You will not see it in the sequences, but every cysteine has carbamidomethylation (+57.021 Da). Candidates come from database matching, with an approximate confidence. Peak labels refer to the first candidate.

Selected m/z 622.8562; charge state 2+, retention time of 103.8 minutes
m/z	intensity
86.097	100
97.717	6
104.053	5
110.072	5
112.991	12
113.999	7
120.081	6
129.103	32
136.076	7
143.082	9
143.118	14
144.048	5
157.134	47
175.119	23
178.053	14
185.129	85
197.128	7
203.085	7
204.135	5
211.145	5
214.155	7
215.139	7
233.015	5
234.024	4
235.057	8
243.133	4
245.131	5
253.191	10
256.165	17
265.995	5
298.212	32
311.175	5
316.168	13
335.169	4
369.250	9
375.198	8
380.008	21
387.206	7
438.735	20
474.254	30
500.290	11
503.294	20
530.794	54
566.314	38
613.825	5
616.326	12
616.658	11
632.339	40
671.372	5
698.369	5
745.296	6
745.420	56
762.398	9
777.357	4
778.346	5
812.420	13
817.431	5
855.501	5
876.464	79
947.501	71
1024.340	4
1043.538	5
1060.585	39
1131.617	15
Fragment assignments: 86.097 (L/I immonium), 104.053 (M immonium), 157.134 (a(2)), 175.119 (y(1)), 185.129 (b(2)), 203.085 (internal AM), 215.139 (internal IE-CO), 243.133 (internal IE), 245.131 (internal MI), 256.165 (internal ALA), 298.212 (b(3)), 316.168 (internal LAM), 369.250 (b(4)), 375.198 (y(3)), 387.206 (internal ALAM), 438.735 (y(7)^2+), 474.254 (y(8)^2+), 500.290 (b(5)), 503.294 (y(4)), 530.794 (y(9)^2+), 566.314 (y(10)^2+), 632.339 (y(5)), 745.420 (y(6)), 876.464 (y(7)), 947.501 (y(8)), 1060.585 (y(9)), 1131.617 (y(10))
Shortlist:
1. IALAMIEKAER: 99%
Share of listed intensity explained: 74%
Protein: Cysteine synthase (cysK, P63870)
Residues: 49-59
Organism: Staphylococcus aureus
Neutral mass: 1243.698 Da

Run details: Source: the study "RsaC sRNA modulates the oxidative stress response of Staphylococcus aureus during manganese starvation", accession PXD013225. Organism(s): Staphylococcus aureus. The protein sample was treated with trypsin for digestion.